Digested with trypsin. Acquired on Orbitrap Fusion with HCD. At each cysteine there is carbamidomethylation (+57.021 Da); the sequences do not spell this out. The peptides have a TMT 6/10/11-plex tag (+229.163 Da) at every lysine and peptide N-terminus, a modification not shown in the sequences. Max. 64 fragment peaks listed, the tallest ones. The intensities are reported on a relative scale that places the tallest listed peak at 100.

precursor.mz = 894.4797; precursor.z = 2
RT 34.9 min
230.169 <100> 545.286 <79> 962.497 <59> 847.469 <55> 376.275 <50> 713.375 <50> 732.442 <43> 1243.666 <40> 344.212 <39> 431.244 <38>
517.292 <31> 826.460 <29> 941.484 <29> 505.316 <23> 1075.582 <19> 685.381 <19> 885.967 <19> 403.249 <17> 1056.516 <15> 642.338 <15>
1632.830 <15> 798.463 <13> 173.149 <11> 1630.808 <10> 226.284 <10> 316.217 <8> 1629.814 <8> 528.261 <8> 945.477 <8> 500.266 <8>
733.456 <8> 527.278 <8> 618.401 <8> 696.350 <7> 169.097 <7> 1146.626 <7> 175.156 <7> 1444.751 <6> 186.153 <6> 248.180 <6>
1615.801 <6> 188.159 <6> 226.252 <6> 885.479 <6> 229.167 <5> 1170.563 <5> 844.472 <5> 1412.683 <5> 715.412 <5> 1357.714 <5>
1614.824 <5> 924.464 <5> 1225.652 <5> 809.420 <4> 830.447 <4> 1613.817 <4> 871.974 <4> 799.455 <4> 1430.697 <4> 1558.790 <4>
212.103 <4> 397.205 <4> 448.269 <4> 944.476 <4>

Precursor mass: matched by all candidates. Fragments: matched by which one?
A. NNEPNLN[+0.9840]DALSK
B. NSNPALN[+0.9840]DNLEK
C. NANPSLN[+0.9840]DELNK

Result: B, NSNPALN[+0.9840]DNLEK.

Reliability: 99%
What each peak is:
- int. PA, 169.097
- int. NP, 212.103
- intact tag, 230.169
- a1, 316.217
- b1, 344.212
- y1, 376.275
- int. PALN[+0.9840], 397.205
- a2, 403.249
- b2, 431.244
- y2, 505.316
- a3, 517.292
- b3-H2O, 527.278
- b3-NH3, 528.261
- b3, 545.286
- y3, 618.401
- b4, 642.338
- a5, 685.381
- b5-NH3, 696.350
- b5, 713.375
- y4-NH3, 715.412
- y4, 732.442
- a6, 798.463
- b6, 826.460
- y5-NH3, 830.447
- y5, 847.469
- p-H2O 2+, 885.479
- p-NH3 2+, 885.967
- b7-NH3, 924.464
- b7, 941.484
- y6-NH3, 945.477
- y6, 962.497
- b8, 1056.516
- y7, 1075.582
- y8, 1146.626
- b9, 1170.563
- y9-H2O, 1225.652
- y9, 1243.666
- y10, 1357.714
- b11, 1412.683
- y11, 1444.751